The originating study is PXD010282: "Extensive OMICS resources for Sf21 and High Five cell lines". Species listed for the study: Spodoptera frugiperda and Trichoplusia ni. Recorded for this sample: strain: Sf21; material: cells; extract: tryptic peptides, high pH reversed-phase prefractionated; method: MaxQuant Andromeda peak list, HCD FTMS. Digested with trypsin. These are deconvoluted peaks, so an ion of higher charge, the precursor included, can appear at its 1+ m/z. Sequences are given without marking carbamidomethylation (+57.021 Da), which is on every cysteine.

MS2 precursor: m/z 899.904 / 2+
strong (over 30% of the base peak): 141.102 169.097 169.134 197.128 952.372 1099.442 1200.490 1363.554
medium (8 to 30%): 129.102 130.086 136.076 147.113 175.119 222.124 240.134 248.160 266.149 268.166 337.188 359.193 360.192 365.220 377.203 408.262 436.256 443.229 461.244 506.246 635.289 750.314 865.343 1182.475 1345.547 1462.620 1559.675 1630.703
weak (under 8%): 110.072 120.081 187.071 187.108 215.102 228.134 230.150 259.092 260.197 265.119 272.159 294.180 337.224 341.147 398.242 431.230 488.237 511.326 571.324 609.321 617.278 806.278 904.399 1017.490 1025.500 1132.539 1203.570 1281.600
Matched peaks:
120.081	immonium F
129.102	y1-18
130.086	y1-17
136.076	immonium Y
141.102	a2
147.113	y1
169.097	b2
169.134	PV-28 internal
197.128	PV internal
222.124	b3-18
230.150	y2-18
240.134	b3
248.160	y2
259.092	EE internal
265.119	YT internal
266.149	PAP internal
268.166	APV internal
337.188	b4
359.193	y3-18
360.192	PVY internal
365.220	PAPV internal
377.203	y3
408.262	a5
431.230	APVY internal
436.256	b5
488.237	y4-18
506.246	y4
617.278	y5-18
635.289	y5
750.314	y6
865.343	y7
952.372	y8
1099.442	y9
1182.475	y10-18
1200.490	y10
1345.547	y11-18
1363.554	y11
1462.620	y12
1559.675	y13
1630.703	y14
Best match: APAPVYTFSDDEEETK (very strong, 99%)
Modified residues: none | Molecular formula: C79H115N17O31 | Monoisotopic mass: 1797.7945 Da | Matched intensity: 86% | Bond coverage: 14 of 15 | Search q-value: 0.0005 | Neutral mass: 1797.793 Da